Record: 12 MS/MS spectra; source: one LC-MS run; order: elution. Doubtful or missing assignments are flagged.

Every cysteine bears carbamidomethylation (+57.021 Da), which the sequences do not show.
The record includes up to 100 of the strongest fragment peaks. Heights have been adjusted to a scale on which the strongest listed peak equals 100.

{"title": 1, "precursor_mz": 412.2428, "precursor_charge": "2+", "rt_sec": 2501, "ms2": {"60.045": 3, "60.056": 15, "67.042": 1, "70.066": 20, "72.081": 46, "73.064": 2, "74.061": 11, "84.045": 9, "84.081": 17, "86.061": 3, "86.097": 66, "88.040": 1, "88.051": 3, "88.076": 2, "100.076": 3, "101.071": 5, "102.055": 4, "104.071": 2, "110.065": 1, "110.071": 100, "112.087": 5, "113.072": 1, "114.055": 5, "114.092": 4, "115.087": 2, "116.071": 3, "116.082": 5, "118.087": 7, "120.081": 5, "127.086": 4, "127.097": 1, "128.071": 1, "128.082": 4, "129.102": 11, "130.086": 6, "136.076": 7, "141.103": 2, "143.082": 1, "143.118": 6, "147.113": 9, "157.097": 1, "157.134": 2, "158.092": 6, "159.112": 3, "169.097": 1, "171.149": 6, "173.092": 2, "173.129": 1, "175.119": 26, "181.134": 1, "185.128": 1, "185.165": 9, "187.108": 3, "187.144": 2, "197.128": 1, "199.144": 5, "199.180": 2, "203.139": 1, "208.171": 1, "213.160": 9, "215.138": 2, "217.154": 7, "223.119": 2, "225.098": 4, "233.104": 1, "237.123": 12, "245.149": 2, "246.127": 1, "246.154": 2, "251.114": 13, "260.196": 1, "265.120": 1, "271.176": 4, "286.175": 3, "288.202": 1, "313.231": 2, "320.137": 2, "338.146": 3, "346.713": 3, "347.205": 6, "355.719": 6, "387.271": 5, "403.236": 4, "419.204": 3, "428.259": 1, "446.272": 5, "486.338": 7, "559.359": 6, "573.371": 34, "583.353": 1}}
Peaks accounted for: 175.12 y(1); 288.20 y(2); 387.27 y(3); 486.34 y(4); 573.37 y(5); 355.72 y(6)²⁺; 114.06 b(1); 251.11 b(2); 338.15 b(3); 158.09 y(1)-NH3; 271.18 y(2)-NH3; 346.71 y(6)-H2O²⁺; 347.21 y(6)-NH3²⁺; 233.10 b(2)-H2O; 320.14 b(3)-H2O; 419.20 b(4)-H2O; 86.06 a(1); 223.12 a(2); 403.24 parent-H2O²⁺; 159.11 int(SV-CO); 169.10 int(SV-H2O); 171.15 int(VV-CO); 185.17 int(VL-CO); 187.11 int(SV); 199.14 int(VV); 213.16 int(VL); 225.10 int(HS); 286.18 int(SVV); 60.05 immonium S; 72.08 immonium V; 86.10 immonium L/I; 110.07 immonium H; 112.09 immonium R-NH3
Peptide: (ac)-AHSVVLR
How sure: probable, 85%
Modified residues: acetylation on the N-terminus
Mass error: -0.2 ppm
Bond coverage: 6 of 6
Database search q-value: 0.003
Organism: Taeniopygia guttata
Residues whose order the peaks leave open: none

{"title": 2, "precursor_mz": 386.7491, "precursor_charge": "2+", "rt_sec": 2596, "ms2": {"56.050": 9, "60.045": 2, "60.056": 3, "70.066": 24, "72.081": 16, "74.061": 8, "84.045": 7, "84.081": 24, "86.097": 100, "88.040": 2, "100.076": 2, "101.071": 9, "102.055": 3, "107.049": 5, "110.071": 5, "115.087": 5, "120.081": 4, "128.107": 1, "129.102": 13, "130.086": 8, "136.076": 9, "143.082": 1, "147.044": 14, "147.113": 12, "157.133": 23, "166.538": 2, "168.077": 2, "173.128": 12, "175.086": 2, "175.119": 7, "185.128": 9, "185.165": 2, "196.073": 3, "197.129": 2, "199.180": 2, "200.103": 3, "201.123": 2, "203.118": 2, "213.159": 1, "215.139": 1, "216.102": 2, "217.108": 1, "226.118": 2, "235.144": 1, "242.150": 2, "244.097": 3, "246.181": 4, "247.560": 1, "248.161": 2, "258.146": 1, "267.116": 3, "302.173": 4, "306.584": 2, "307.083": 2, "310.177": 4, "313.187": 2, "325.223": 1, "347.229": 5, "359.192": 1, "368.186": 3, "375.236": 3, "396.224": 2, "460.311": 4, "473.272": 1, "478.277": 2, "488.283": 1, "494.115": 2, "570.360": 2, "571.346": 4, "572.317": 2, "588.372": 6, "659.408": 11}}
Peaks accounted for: 147.11 y(1); 246.18 y(2); 347.23 y(3); 460.31 y(4); 588.37 y(5); 659.41 y(6); 185.13 b(2); 313.19 b(3); 129.10 y(1)-H2O; 130.09 y(1)-NH3; 570.36 y(5)-H2O; 571.35 y(5)-NH3; 157.13 a(2); 173.13 int(TV-CO); 197.13 int(LT-H2O); 200.10 int(AQ); 201.12 int(TV); 215.14 int(LT); 242.15 int(QL); 72.08 immonium V; 74.06 immonium T; 84.05 immonium Q-NH3; 84.08 immonium K-NH3; 86.10 immonium L/I; 101.07 immonium Q
Peptide: LAQLTVK
How sure: probable, 95%
Modified residues: none
Mass error: -2.3 ppm
Bond coverage: 6 of 6
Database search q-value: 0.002
Residues whose order the peaks leave open: none

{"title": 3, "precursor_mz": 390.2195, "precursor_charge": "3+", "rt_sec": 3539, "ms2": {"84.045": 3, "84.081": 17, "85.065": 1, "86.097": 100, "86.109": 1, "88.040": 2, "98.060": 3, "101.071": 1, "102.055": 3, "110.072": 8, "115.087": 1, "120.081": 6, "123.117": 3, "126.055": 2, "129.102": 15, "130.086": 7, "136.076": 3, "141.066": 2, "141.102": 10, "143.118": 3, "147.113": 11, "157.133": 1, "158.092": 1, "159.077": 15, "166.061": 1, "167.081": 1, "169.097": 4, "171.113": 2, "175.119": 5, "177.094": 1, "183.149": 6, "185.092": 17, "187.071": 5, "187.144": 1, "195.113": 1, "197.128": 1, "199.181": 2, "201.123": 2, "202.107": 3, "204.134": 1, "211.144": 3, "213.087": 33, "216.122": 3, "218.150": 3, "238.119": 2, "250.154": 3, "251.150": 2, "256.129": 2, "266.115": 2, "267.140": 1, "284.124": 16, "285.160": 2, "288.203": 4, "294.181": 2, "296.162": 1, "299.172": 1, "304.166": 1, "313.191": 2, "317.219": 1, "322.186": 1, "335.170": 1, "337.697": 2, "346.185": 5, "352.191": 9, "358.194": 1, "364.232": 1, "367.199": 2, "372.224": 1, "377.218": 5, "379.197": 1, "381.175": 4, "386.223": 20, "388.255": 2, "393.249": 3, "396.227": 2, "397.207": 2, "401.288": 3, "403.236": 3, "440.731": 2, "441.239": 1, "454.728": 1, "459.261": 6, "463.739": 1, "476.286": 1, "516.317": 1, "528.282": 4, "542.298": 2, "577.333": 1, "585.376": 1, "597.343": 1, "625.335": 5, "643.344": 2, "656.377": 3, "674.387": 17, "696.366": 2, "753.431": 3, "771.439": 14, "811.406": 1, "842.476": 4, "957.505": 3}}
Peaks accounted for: 175.12 y(1); 288.20 y(2); 401.29 y(3); 674.39 y(6); 337.70 y(6)²⁺; 771.44 y(7); 386.22 y(7)²⁺; 842.48 y(8); 159.08 b(2); 256.13 b(3); 158.09 y(1)-NH3; 656.38 y(6)-H2O; 753.43 y(7)-H2O; 377.22 y(7)-H2O²⁺; 141.07 b(2)-H2O; 238.12 b(3)-H2O; 266.12 int(PEG-H2O); 284.12 int(PEG); 84.05 immonium E-H2O; 86.10 immonium L/I; 102.06 immonium E
Peptide: ASPAAPEGSLLR
How sure: likely, 80%

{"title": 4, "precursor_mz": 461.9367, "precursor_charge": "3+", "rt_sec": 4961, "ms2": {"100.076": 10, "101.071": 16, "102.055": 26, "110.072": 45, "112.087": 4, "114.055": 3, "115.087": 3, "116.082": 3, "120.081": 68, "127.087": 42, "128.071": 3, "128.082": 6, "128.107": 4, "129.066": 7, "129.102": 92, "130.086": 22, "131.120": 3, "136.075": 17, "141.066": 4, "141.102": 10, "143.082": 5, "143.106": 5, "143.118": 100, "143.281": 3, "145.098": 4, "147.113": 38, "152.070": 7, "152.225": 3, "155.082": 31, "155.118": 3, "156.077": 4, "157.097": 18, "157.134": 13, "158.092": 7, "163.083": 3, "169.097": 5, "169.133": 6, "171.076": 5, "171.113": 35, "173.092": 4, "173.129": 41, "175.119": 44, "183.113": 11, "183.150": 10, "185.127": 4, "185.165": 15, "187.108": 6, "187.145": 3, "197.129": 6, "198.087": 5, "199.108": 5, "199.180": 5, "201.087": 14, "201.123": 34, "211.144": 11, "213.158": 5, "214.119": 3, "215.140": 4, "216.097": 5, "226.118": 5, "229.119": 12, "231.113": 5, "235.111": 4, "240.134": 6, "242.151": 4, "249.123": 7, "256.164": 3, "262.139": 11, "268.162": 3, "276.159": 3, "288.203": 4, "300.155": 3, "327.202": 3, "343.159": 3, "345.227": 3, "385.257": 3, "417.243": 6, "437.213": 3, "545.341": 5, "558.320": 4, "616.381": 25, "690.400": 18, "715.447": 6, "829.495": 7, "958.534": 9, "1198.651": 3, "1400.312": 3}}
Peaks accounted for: 175.12 y(1); 545.34 y(4); 616.38 y(5); 715.45 y(6); 829.50 y(7); 958.53 y(8); 171.11 b(2); 327.20 b(4); 158.09 y(1)-NH3; 143.12 a(2); 256.16 int(VGV); 300.16 int(VAE); 343.16 int(VEN); 102.06 immonium E; 112.09 immonium R-NH3
Peptide: GIVGVENVAELKR
How sure: probable, 95%
Modified residues: none
Mass error: +0.1 ppm
Bond coverage: 8 of 12
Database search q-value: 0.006
Residues whose order the peaks leave open: G1-I2, V3-G4, E10-K12

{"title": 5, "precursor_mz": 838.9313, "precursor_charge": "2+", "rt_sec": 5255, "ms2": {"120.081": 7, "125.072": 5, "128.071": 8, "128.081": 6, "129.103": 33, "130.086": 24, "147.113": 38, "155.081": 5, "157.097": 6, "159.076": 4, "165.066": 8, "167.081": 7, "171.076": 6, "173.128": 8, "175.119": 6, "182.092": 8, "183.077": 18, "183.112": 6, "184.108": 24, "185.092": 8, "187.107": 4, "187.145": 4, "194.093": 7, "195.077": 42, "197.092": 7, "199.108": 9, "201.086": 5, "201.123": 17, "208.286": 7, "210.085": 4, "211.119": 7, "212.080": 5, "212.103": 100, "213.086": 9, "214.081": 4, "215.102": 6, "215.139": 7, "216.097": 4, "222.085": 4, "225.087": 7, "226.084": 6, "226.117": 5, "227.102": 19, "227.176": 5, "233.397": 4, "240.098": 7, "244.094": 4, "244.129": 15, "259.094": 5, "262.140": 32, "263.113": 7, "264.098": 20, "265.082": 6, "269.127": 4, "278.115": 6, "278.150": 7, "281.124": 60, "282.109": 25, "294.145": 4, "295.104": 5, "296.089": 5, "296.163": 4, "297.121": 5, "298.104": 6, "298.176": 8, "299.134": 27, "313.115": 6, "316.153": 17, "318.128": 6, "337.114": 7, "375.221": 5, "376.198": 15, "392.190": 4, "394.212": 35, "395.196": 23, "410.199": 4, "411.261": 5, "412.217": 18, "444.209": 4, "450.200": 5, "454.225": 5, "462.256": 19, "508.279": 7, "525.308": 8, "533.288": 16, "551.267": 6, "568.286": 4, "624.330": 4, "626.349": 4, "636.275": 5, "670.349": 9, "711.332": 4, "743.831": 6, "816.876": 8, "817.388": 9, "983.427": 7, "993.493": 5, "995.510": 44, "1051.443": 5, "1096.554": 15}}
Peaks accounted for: none
Peptide: no confident match

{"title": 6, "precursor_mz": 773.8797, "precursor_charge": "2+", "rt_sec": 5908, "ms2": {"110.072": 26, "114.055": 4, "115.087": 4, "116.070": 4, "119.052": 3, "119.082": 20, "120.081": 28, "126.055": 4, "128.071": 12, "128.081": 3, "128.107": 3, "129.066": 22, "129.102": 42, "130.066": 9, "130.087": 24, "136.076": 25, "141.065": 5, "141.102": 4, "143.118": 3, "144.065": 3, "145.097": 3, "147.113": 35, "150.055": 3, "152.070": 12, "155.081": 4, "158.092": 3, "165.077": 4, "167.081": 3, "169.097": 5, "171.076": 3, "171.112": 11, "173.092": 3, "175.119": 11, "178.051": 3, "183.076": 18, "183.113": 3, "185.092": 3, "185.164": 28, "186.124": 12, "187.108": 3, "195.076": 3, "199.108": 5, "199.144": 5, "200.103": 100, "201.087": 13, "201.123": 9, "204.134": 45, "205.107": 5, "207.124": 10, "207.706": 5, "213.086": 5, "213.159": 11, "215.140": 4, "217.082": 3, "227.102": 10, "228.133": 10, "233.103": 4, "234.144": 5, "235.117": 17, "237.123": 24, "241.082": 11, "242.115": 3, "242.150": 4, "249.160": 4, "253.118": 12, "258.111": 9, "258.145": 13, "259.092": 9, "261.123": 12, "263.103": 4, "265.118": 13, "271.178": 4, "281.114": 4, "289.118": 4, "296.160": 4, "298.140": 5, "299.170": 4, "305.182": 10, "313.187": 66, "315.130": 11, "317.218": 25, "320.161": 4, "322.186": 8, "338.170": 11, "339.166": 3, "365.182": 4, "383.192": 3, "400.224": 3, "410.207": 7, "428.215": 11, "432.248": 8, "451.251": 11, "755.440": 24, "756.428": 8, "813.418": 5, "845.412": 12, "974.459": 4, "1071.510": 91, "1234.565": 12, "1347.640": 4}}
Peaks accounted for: 175.12 y(1); 322.19 y(2); 845.41 y(7); 974.46 y(8); 1071.51 y(9); 1234.57 y(10); 1347.64 y(11); 200.10 b(2); 313.19 b(3); 158.09 y(1)-NH3; 183.08 b(2)-NH3; 296.16 b(3)-NH3; 298.14 int(PEA); 120.08 immonium F; 136.08 immonium Y
Peptide: AQLYPEAPPEEFR
How sure: probable, 90%
Modified residues: none
Mass error: -1.0 ppm
Bond coverage: 7 of 12
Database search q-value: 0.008
Organism: Taeniopygia guttata
Residues whose order the peaks leave open: A1-Q2, A7-E11

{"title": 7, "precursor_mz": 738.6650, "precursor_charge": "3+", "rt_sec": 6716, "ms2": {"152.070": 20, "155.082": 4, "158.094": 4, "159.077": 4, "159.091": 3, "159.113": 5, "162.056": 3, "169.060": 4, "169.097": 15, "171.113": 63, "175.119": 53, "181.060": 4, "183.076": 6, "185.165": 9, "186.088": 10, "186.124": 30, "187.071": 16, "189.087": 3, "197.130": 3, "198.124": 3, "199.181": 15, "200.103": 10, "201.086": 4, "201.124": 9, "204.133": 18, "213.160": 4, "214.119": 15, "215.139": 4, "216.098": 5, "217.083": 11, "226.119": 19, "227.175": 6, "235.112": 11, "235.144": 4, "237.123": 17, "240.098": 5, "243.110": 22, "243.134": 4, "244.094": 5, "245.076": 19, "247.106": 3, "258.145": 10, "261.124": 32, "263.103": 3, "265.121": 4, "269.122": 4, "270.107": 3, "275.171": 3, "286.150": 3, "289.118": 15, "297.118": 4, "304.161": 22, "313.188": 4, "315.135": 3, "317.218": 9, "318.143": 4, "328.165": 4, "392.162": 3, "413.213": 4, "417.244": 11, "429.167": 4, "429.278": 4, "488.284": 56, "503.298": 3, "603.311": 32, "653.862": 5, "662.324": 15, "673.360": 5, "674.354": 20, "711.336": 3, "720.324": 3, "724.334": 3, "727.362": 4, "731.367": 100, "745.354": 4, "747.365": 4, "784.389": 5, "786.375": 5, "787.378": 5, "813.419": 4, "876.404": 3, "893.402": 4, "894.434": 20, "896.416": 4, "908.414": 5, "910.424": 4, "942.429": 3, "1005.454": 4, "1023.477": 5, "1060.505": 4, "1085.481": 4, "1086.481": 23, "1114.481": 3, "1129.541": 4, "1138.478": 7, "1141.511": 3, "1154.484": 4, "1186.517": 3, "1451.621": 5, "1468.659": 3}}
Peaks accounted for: none
Peptide: no reliable match

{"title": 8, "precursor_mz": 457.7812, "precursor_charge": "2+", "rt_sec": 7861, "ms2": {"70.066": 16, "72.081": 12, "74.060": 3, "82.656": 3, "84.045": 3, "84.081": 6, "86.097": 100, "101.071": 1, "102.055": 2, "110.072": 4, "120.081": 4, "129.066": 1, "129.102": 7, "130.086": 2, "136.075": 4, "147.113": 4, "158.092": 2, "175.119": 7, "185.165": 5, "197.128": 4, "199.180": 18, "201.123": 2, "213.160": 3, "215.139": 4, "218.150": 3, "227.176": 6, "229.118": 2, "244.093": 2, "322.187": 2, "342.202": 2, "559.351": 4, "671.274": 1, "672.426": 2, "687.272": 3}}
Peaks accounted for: 147.11 y(1); 218.15 y(2); 559.35 y(5); 672.43 y(6); 129.10 y(1)-H2O; 130.09 y(1)-NH3; 201.12 y(2)-NH3; 102.06 a(1); 215.14 a(2); 199.18 int(LL-CO); 227.18 int(LL); 229.12 int(LD); 342.20 int(LLD); 84.05 immonium E-H2O; 84.08 immonium K-NH3; 86.10 immonium L/I
Peptide: ELLDLLAK
How sure: likely, 70%

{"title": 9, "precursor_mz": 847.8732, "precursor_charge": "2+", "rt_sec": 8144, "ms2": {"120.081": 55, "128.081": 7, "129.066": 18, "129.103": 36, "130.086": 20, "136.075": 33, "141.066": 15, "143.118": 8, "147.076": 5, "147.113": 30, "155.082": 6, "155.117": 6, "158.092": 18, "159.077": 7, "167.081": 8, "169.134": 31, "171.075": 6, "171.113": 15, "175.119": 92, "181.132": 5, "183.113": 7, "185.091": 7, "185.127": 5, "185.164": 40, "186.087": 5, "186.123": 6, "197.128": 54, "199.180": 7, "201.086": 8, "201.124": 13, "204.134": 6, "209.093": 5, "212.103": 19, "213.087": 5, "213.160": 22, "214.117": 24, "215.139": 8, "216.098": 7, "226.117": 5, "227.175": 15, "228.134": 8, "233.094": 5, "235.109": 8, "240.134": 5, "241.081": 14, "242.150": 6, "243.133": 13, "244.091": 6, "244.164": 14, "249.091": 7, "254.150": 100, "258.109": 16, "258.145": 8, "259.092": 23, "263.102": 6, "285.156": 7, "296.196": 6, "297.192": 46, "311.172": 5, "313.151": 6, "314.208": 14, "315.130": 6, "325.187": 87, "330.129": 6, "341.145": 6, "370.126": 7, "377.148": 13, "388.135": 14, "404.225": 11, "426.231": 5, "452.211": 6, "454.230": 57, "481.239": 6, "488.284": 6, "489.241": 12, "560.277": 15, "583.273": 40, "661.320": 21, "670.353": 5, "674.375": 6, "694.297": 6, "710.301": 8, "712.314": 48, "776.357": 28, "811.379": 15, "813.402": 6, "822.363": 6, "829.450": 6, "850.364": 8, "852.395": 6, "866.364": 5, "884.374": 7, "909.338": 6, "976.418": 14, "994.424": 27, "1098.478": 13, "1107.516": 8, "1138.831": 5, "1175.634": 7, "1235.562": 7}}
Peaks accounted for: none
Peptide: not identified

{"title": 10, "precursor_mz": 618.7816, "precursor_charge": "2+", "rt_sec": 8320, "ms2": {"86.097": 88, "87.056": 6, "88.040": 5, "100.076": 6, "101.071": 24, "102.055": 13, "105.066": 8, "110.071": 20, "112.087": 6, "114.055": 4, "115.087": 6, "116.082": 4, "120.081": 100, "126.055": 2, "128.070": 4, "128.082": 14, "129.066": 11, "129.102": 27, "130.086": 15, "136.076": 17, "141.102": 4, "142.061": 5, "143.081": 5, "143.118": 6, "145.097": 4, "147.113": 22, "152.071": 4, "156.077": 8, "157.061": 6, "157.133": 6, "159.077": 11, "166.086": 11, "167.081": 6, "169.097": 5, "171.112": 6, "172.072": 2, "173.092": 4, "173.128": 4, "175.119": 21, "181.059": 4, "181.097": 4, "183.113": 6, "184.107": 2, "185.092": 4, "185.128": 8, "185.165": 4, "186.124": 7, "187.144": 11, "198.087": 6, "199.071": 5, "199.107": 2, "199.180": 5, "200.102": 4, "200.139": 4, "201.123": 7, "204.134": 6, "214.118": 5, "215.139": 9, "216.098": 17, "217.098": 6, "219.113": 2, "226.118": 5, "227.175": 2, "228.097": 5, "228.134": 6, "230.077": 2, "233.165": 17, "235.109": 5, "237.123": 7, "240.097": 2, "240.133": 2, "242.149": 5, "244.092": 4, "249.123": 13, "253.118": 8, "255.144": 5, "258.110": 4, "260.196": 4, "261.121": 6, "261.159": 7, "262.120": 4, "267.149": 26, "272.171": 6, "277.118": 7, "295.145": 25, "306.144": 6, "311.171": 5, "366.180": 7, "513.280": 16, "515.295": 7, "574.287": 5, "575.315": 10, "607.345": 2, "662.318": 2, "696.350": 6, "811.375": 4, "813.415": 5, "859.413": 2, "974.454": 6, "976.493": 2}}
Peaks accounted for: none
Peptide: no peptide assigned

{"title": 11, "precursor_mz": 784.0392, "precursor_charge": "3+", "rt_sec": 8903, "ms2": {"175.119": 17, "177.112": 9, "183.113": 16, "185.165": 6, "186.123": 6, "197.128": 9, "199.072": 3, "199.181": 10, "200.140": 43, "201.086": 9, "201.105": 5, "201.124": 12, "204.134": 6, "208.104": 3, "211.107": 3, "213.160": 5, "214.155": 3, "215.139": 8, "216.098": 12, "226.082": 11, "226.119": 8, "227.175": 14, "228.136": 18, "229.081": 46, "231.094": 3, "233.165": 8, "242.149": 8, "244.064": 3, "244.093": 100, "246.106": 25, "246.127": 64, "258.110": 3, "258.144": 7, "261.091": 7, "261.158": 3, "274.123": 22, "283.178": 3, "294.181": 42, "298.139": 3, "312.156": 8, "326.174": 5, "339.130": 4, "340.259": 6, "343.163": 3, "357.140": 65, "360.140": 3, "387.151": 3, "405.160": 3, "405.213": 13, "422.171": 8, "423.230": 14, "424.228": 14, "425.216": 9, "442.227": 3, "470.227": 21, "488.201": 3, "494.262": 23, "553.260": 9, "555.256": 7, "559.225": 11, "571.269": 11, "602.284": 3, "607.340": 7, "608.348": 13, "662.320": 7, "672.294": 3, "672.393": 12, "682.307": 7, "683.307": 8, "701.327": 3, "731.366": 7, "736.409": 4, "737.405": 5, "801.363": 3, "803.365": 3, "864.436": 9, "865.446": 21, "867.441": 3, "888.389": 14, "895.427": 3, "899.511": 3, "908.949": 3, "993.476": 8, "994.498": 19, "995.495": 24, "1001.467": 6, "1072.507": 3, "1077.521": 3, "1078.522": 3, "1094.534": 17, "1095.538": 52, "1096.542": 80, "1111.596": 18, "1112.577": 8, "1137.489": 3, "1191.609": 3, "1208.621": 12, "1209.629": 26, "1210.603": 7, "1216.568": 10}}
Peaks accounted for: 672.39 y(6); 899.51 y(8); 1111.60 y(10); 908.95 y(16)²⁺; 1095.54 y(19)²⁺; 274.12 b(2); 405.16 b(3); 888.39 b(15)²⁺; 258.14 y(2)-H2O; 864.44 y(15)-H2O²⁺; 387.15 b(3)-H2O; 246.13 a(2)
Peptide: CIMEAEFDDKPDNLPSLVEK
How sure: unlikely, 35%

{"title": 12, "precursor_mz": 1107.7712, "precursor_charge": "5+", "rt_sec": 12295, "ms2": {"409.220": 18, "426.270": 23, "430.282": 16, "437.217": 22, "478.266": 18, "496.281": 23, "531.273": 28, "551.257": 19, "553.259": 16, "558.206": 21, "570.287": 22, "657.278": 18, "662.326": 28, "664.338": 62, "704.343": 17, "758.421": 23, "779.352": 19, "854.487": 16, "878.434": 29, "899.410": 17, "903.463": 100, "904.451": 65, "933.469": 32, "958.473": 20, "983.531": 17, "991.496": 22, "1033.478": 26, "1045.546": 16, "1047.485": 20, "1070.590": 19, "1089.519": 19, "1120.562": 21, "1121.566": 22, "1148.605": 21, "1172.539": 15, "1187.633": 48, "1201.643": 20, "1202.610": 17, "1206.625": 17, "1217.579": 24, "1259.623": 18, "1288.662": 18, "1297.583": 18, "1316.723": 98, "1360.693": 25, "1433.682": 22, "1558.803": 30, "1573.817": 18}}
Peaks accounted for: none
Peptide: unidentified

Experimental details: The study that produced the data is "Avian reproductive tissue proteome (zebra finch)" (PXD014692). Sample source (organism): Taeniopygia guttata. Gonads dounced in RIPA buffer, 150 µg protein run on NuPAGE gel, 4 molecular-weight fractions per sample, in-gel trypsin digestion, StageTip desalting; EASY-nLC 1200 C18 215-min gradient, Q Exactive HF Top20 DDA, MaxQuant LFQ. Sample details: run type: fraction series; extract: RIPA buffer protein extract, SDS-PAGE in-gel tryptic digest. The peptides result from digestion with trypsin. Tandem mass spectra were obtained by HCD.